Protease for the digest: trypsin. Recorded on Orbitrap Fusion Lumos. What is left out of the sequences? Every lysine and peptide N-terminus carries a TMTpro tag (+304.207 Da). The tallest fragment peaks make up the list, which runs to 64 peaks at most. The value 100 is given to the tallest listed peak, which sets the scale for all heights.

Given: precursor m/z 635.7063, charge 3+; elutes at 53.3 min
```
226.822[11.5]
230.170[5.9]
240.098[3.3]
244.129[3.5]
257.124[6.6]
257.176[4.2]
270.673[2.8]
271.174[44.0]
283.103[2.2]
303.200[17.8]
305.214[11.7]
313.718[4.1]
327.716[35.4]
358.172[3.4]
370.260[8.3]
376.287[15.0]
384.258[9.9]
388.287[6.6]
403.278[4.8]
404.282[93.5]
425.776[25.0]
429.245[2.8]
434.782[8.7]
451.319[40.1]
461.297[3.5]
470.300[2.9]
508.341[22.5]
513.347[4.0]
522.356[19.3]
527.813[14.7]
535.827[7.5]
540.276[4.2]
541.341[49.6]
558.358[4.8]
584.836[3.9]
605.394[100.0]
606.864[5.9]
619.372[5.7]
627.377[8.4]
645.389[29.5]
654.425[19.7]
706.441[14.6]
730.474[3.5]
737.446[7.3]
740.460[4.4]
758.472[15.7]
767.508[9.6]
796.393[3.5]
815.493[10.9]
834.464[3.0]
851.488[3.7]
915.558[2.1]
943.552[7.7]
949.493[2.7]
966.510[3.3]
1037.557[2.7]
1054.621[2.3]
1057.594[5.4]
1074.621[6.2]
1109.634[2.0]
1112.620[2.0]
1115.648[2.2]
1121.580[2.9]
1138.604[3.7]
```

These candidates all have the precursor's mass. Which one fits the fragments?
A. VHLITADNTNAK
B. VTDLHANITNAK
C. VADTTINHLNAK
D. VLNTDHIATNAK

A. In terms of matched b and y ions, the counts are 19 for A, 6 for B, 3 for C and 6 for D.

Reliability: secure
Interpreted peaks: y1 +K at 451.319; y2 +A at 522.356; y4 +TN at 737.446; y5 +N at 851.488; y6 +D at 966.510; y7 +A at 1037.557; y8 +T at 1138.604; b1 +V at 404.282; b2 +H at 541.341; b2^2+ at 271.174; b3 +L at 654.425; b3^2+ at 327.716; b4 +I at 767.508; b4^2+ at 384.258; b5^2+ +T at 434.782; b6^2+ +A at 470.300; b7 +D at 1054.621; b7^2+ at 527.813; b8^2+ +N at 584.836; y3-17 at 619.372; y5-17 at 834.464; y6-17 at 949.493; y8-17 at 1121.580; b5-18^2+ at 425.776; b6-18^2+ at 461.297; a1 at 376.287; a2 at 513.347; cleaved tag at 305.214